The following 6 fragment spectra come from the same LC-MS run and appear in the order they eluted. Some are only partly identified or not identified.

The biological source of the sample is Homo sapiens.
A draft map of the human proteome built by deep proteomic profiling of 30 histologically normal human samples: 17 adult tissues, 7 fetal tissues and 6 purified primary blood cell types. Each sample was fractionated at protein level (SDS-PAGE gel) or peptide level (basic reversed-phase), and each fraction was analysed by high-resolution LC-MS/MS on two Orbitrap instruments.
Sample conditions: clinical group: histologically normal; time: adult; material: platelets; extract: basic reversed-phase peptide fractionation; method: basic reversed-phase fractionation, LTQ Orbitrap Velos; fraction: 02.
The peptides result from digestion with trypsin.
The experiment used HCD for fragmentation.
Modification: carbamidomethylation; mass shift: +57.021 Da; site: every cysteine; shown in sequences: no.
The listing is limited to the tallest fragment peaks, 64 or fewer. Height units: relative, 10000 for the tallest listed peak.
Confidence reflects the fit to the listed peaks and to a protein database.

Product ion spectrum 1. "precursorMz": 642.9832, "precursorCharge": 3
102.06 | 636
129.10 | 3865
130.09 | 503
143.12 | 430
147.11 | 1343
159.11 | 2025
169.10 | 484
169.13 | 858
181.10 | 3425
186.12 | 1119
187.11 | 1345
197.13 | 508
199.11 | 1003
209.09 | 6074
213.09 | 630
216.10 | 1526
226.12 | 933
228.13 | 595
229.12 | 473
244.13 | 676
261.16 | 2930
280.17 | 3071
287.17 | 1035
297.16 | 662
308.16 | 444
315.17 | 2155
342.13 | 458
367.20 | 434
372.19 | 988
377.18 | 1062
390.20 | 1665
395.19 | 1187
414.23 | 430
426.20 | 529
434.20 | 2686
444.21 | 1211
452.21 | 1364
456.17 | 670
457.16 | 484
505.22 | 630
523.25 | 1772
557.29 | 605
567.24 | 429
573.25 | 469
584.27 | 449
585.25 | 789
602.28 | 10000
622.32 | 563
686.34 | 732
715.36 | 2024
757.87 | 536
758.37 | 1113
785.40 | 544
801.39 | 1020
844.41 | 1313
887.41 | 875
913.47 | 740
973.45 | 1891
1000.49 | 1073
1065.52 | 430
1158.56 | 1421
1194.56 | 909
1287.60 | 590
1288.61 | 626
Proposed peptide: Q[Deamidated]PVSGAVEGKEELPDENK
Conf.: 0.70
Lower-ranked matches: QPVSGAVEGKEELPDENK isolated at M+1 (0.30)
The 1 Da shift has two readings: isotope or deamidation.
Protein match: Caveolae-associated protein 2 (CAVIN2, O95810)
Ions assigned for the first candidate:
| m/z | ion |
|---|---|
| 602.28 | y5 |
| 209.09 | b2-H2O |
| 129.10 | y1-H2O |
| 261.16 | y2 |
| 315.17 | internal EGK |
| 159.11 | internal VS-CO |
| 715.36 | y6 |
| 973.45 | y8 |
| 523.25 | b6-H2O |
| 390.20 | y3 |
| 216.10 | internal SGA |
| 1158.56 | y10 |
| 452.21 | b5-H2O |
| 187.11 | internal VS |
| 147.11 | y1 |
| 844.41 | y7 |
| 444.21 | internal EGKE |
| 395.19 | b4-H2O |
| 186.12 | internal GK |
| 801.39 | y15++ |
| 199.11 | a2 |
| 372.19 | y3-H2O |
| 1194.56 | b12-H2O |
| 169.13 | internal PV-CO |
| 585.25 | y5-NH3 |
| 244.13 | y2-NH3 |
| 456.17 | internal PDEN |
| 297.16 | internal EGK-H2O |
| 102.06 | a1 |
| 213.09 | internal PD |
| 505.22 | y4 |
| 1288.61 | y11 iso1 |
| 228.13 | internal GAV |
| 1287.60 | y11 |
| 622.32 | b7-H2O |
| 757.87 | y14++ |
| 197.13 | internal PV |
| 130.09 | y1-NH3 |
| 169.10 | internal VS-H2O |
| 229.12 | internal VE |
| 342.13 | internal PDE |
| 584.27 | y5-H2O |
| 308.16 | b3-H2O |
| 1065.52 | b11-H2O |
| 414.23 | internal VEGK |

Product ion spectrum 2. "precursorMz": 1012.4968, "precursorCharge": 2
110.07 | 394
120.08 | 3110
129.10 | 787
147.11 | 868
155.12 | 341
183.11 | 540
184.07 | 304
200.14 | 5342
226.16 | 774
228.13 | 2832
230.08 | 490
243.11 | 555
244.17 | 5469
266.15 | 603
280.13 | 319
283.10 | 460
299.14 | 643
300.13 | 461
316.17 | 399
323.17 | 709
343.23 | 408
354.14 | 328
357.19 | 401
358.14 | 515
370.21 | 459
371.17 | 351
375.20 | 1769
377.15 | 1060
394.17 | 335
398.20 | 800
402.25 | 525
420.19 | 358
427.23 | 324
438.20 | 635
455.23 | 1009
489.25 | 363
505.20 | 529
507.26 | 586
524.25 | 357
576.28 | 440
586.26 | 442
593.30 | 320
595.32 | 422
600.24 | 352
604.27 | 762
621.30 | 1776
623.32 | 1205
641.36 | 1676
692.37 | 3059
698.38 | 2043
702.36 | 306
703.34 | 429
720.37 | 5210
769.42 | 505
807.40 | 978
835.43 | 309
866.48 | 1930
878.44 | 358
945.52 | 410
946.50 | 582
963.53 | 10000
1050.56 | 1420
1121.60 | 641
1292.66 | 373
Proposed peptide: NLFNN[Deamidated]QGNASPPAGPSNVPK
Conf.: 0.90
Lower-ranked matches: none close
Protein match: FYN-binding protein 1 (FYB1, O15117) | Order not shown by the fragments: N1-L2, G7-N8, P15-N17
Ions assigned:
| m/z | ion |
|---|---|
| 963.53 | y10 |
| 244.17 | y2 |
| 200.14 | a2 |
| 120.08 | imm(F) |
| 228.13 | b2 |
| 698.38 | y7 |
| 866.48 | y9 |
| 375.20 | b3 |
| 641.36 | y6 |
| 1050.56 | y11 |
| 377.15 | internal FNN[Deamidated] |
| 147.11 | y1 |
| 398.20 | internal PSNV |
| 129.10 | y1-H2O |
| 226.16 | y2-H2O |
| 604.27 | b5 |
| 323.17 | internal PPAG |
| 299.14 | internal PSN |
| 1121.60 | y12 |
| 266.15 | internal PPA |
| 507.26 | internal PPAGPS |
| 946.50 | y10-NH3 |
| 243.11 | internal GNA |
| 505.20 | internal FNN[Deamidated]Q |
| 358.14 | internal NN[Deamidated]Q |
| 769.42 | y8 |
| 230.08 | internal NN[Deamidated] |
| 300.13 | internal QGN |
| 586.26 | b5-H2O |
| 576.28 | a5 |
| 945.52 | y10-H2O |
| 343.23 | y3 |
| 357.19 | b3-H2O |
| 1292.66 | y14 |
| 489.25 | b4 |
| 524.25 | internal PAGPSN |
| 371.17 | internal QGNA |

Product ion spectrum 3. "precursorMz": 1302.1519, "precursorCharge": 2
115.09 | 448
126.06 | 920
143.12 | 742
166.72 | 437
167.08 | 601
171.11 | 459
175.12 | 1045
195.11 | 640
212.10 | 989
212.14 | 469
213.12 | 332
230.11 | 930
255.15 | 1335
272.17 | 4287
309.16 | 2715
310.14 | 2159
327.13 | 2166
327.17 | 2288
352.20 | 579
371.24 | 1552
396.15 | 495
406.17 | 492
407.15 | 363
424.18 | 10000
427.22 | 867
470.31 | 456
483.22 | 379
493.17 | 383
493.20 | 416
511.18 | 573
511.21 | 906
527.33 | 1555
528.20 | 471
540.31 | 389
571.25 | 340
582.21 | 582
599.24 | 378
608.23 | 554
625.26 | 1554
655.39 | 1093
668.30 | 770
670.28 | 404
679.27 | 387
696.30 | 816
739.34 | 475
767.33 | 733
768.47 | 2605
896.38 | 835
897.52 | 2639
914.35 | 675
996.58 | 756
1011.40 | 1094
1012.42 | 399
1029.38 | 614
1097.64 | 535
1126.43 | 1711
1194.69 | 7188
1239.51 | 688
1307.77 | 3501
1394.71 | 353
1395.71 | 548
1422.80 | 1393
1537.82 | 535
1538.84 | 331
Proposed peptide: AVPPNN[Deamidated]SNAAEDDLPTVELQGVVPR
Conf.: 0.45
Lower-ranked matches: AVPPN[Deamidated]NSNAAEDDLPTVELQGVVPR (0.30); AVPPNNSN[Deamidated]AAEDDLPTVELQGVVPR (0.25)
The doubt is over which residue is modified.
Protein match: Coagulation factor XIII A chain (F13A1, P00488)
Ions assigned for the first candidate:
| m/z | ion |
|---|---|
| 424.18 | internal PPNN[Deamidated] |
| 1194.69 | y11 |
| 272.17 | y2 |
| 1307.77 | y12 |
| 309.16 | internal PPN |
| 897.52 | y8 |
| 768.47 | y7 |
| 327.13 | internal PNN[Deamidated] |
| 527.33 | y5 |
| 625.26 | internal PPNN[Deamidated]SN |
| 371.24 | y3 |
| 1422.80 | y13 |
| 255.15 | y2-NH3 |
| 655.39 | y6 |
| 175.12 | y1 |
| 212.10 | internal PN |
| 511.21 | internal PPNN[Deamidated]S |
| 427.22 | internal DLPT |
| 996.58 | y9 |
| 143.12 | a2 |
| 195.11 | internal PP |
| 1097.64 | y10 |
| 1537.82 | y14 |
| 528.20 | internal PNN[Deamidated]SN |
| 171.11 | b2 |
| 470.31 | y4 |
| 540.31 | internal PTVEL |
| 599.24 | internal PNN[Deamidated]SNA |

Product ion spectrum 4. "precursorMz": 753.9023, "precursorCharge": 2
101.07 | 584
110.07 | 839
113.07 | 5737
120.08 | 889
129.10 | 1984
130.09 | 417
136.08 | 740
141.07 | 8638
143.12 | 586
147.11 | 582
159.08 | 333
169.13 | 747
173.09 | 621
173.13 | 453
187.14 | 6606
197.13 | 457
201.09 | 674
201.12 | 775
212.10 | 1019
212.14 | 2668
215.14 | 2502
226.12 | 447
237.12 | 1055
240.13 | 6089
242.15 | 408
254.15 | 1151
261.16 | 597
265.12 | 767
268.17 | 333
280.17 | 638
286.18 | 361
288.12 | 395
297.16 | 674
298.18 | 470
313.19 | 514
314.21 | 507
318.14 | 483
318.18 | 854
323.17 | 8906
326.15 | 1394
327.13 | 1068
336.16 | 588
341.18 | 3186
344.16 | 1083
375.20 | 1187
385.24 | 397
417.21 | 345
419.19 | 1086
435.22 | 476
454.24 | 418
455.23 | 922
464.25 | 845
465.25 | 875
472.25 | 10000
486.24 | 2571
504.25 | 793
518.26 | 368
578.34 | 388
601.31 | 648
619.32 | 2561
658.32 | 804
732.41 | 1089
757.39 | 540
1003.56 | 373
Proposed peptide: [Carbamyl]-PVTYATVIFPGGNK
Conf.: 0.99
Lower-ranked matches: none close
Protein match: Trem-like transcript 1 protein (TREML1, Q86YW5) | Order not shown by the fragments: A5-V7
Ions assigned:
| m/z | ion |
|---|---|
| 472.25 | y5 |
| 323.17 | b3-H2O |
| 141.07 | b1 |
| 240.13 | b2 |
| 113.07 | a1 |
| 341.18 | b3 |
| 212.14 | a2 |
| 486.24 | b4-H2O |
| 619.32 | y6 |
| 129.10 | y1-H2O |
| 326.15 | internal PGGN |
| 375.20 | y4 |
| 732.41 | y7 |
| 237.12 | internal TY-CO |
| 212.10 | internal PGG |
| 455.23 | y5-NH3 |
| 120.08 | imm(F) |
| 318.18 | y3 |
| 658.32 | b6-H2O |
| 504.25 | b4 |
| 201.12 | internal VT |
| 265.12 | internal TY |
| 136.08 | imm(Y) |
| 173.09 | internal AT |
| 261.16 | y2 |
| 336.16 | internal TYA |
| 147.11 | y1 |
| 757.39 | b7-H2O |
| 313.19 | a3 |
| 314.21 | internal TVI |
| 318.14 | internal TYA-H2O |
| 435.22 | internal VTYA |
| 173.13 | internal VT-CO |
| 130.09 | y1-NH3 |
| 385.24 | internal ATVI |
| 1003.56 | y10 |

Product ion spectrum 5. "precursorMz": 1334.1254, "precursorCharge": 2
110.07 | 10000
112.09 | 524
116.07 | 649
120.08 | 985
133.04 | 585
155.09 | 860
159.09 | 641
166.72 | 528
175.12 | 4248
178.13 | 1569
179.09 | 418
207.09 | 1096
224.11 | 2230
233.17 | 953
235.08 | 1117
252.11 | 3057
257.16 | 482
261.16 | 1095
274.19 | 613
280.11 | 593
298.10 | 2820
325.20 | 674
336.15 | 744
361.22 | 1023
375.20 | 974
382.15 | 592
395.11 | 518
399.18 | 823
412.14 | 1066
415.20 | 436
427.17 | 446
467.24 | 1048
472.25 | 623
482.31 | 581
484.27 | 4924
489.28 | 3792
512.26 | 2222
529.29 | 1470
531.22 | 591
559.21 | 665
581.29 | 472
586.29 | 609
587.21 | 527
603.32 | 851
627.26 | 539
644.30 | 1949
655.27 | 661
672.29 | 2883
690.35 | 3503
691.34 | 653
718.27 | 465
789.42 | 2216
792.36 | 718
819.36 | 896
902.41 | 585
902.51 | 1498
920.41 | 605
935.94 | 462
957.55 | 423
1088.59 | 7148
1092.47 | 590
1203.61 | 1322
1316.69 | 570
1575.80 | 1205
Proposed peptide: IFNHCFTGN[Deamidated]CVIDWLVSNQSVR
Conf.: 0.99
Lower-ranked matches: none close
Protein match: Pleckstrin (PLEK, P08567) | Order not shown by the fragments: I1-F2, G8-N9, C10-V11
Ions assigned:
| m/z | ion |
|---|---|
| 110.07 | imm(H) |
| 1088.59 | y9 |
| 484.27 | a4 |
| 175.12 | y1 |
| 489.28 | y4 |
| 690.35 | y6 |
| 252.11 | internal NH |
| 672.29 | b5 |
| 298.10 | internal HC |
| 224.11 | internal NH-CO |
| 512.26 | b4 |
| 789.42 | y7 |
| 644.30 | a5 |
| 902.51 | y8 |
| 1203.61 | y10 |
| 1575.80 | y13 |
| 261.16 | b2 |
| 412.14 | internal NHC |
| 361.22 | y3 |
| 120.08 | imm(F) |
| 375.20 | b3 |
| 233.17 | a2 |
| 819.36 | b6 |
| 603.32 | y5 |
| 399.18 | internal FNH |
| 559.21 | internal FNHC |
| 655.27 | b5-NH3 |
| 159.09 | imm(W) |
| 472.25 | y4-NH3 |
| 274.19 | y2 |
| 586.29 | y5-NH3 |
| 920.41 | b7 |
| 1092.47 | b9 |
| 133.04 | imm(C(cam)) |
| 1316.69 | y11 |
| 112.09 | imm(R-NH3) |
| 257.16 | y2-NH3 |
| 415.20 | internal IDW |

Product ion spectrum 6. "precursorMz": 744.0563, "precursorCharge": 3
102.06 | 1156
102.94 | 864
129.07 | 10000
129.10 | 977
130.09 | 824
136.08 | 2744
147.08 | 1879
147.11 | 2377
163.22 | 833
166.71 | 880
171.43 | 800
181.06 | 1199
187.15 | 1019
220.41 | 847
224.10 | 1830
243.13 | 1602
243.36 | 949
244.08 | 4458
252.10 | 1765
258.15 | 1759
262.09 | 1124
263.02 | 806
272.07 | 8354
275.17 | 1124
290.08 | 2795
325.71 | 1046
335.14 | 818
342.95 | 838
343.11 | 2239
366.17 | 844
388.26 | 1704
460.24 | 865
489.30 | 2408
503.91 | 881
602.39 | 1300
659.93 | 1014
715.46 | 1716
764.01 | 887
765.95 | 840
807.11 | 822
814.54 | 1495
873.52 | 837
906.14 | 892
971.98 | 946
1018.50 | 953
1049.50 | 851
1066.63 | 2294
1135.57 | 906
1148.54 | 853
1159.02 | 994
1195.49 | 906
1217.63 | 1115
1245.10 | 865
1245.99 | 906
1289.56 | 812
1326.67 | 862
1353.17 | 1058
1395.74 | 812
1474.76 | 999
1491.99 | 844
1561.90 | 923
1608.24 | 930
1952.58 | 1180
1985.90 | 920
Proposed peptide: ECAN[Deamidated]GYLELLDHVLLTLQK
Conf.: 0.85
Lower-ranked matches: ECANGYLELLDHVLLTLQK isolated at M+1 (0.15)
The 1 Da shift has two readings: isotope or deamidation.
Protein match: Talin-1 (TLN1, Q9Y490) | Order not shown by the fragments: E1-C2, A3-L10, D11-H12, V13-L14
Ions assigned for the first candidate:
| m/z | ion |
|---|---|
| 272.07 | b2-H2O |
| 290.08 | b2 |
| 136.08 | imm(Y) |
| 489.30 | y4 |
| 147.11 | y1 |
| 1066.63 | y9 |
| 343.11 | b3-H2O |
| 258.15 | y2-NH3 |
| 388.26 | y3 |
| 814.54 | y7 |
| 602.39 | y5 |
| 102.06 | a1 |
| 275.17 | y2 |
| 262.09 | a2 |
| 129.10 | y1-H2O |
| 130.09 | y1-NH3 |